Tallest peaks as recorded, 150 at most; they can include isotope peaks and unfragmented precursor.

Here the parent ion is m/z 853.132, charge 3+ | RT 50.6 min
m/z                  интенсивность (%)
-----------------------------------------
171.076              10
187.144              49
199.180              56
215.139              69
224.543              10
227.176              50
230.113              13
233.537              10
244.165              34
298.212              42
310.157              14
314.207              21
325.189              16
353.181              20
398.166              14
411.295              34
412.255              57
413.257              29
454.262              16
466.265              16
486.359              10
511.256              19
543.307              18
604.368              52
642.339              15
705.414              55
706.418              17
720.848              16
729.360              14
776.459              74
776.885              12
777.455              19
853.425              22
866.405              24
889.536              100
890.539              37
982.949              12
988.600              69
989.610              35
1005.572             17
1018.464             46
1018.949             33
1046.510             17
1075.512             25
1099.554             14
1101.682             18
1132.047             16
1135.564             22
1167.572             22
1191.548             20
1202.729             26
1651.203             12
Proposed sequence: TLVSAAGESFTYQTLVIATGSTVLK (prob. 0.90)
Mods: none | Molecular formula: C115H189N27O38 | Calculated mass: 2556.3687 Da
Labelled peaks: 187.144 [a2+], 215.139 [b2+], 230.113 [internal QT], 314.207 [b3+], 454.262 [b5-H2O+], 543.307 [b6+], 604.368 [y6+], 705.414 [y7+], 706.418 [y7+ isotope], 776.459 [y8+], 889.536 [y9+], 890.539 [y9+ isotope], 988.600 [y10+], 989.610 [y10+ isotope], 1046.510 [b11-H2O+], 1101.682 [y11+], 1202.729 [y12+]

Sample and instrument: The analysed material came from Nicotiana benthamiana. The sample: material: leaf; treatment: biotin labelling; extract: streptavidin enrichment of biotinylated proteins. Peptides were generated by digestion with trypsin. Data were collected with HCD fragmentation on Q Exactive.